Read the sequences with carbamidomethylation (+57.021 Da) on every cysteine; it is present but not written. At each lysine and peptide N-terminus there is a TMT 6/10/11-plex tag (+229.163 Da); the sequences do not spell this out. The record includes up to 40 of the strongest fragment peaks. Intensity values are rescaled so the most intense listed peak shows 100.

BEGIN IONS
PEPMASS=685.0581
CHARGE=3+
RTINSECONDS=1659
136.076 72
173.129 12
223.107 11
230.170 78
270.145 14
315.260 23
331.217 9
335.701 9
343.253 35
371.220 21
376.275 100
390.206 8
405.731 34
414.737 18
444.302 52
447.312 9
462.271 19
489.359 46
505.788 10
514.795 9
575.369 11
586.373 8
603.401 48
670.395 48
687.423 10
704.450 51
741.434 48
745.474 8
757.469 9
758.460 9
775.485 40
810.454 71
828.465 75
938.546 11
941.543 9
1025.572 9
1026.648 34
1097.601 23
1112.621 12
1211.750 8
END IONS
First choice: TLPEASISSYATNLK (0.99)
Modified residues: only the fixed ones
Molecular formula: C86[13C]8H155N19[15N]2O29
Error: +0.8 ppm
Share of listed intensity explained: 74%
Bond coverage: 13 of 14
Residues the ladder does not order: P3-E4
What each peak is: y1 +K = 376.28, y2 +L = 489.36, y3 +N = 603.40, y4 +T = 704.45, y5 +A = 775.49, y6 +Y = 938.55, y7 +S = 1025.57, y8 +S = 1112.62, b1 +T = 331.22, b2 +L = 444.30, b4 +PE = 670.40, b5 +A = 741.43, b6 +S = 828.47, b7 +I = 941.54, y3-NH3 = 586.37, y4-NH3 = 687.42, y5-H2O = 757.47, y5-NH3 = 758.46, b6-H2O = 810.45, b9-H2O = 1097.60, imm Y = 136.08, intact tag = 230.17

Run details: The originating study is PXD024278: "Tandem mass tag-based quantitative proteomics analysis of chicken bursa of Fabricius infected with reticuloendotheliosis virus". The sample is from Gallus gallus. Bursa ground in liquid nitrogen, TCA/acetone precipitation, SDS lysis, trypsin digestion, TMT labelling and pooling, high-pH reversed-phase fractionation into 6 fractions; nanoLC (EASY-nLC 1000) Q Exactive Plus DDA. Sample conditions: strain: specific-pathogen-free chicken; material: bursa of Fabricius; fraction: 8. Digestion of the proteins employed trypsin. Recorded with HCD fragmentation (instrument: Q Exactive Plus).